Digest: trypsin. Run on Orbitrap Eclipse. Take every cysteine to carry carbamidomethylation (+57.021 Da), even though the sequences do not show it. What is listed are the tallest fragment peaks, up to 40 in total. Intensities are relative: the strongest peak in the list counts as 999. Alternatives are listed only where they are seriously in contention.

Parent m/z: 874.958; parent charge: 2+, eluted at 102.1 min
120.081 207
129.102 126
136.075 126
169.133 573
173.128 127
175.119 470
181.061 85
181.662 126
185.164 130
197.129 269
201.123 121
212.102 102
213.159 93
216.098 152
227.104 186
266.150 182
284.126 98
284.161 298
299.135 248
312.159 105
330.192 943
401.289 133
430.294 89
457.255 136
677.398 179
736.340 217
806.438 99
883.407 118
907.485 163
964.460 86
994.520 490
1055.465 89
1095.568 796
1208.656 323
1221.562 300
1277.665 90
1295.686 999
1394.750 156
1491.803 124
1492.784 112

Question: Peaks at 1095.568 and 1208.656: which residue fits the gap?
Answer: It works out to 113.088, which fits leucine or isoleucine (L/I) (residue mass 113.084).

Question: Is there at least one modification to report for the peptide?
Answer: No, none to report.

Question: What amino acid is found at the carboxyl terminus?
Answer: Arginine, symbol R.

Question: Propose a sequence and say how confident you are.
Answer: AGEPVSLTSTEFELLR
Certainty: almost certain

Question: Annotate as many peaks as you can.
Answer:
imm. F: 120.081
int. PV-CO: 169.133
int. SL-CO: 173.128
y(1): 175.119
int. PV: 197.129
int. SL: 201.123
int. EP: 227.104
int. PVS-H2O: 266.150
int. GEP: 284.126
int. PVS: 284.161
y(3): 401.289
y(5): 677.398
y(6): 806.438
y(7): 907.485
y(8): 994.520
y(9): 1095.568
y(10): 1208.656
y(11)-H2O: 1277.665
y(11): 1295.686
y(12): 1394.750
y(13): 1491.803

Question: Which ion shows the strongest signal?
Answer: The annotation at m/z 1295.686 is y(11), which stands for the last 11 residues (SLTSTEFELLR), charge 1+.

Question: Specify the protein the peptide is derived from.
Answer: Probable transcriptional regulatory protein TcrX (tcrX, O69730), residues 155 to 170.

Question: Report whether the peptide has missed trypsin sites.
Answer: Missed sites: 0.